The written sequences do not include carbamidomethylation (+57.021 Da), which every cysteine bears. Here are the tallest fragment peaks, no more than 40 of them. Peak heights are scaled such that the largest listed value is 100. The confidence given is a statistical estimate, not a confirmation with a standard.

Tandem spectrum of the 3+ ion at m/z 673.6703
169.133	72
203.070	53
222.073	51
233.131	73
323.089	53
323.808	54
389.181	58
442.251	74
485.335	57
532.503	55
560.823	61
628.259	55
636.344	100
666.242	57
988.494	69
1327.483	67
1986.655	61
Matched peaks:
y5 636.344
y8 +SQH 988.494
b3 +M(+15.99)LQ 389.181
a2 233.131
Potential peptides:
1. M(+15.99)LQVSDDLLSQHYGQLR: 60%
Measured neutral mass: 2017.989 Da

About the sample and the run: The sample was prepared from Sparus aurata. Protease used: trypsin. The spectra were recorded on Q Exactive.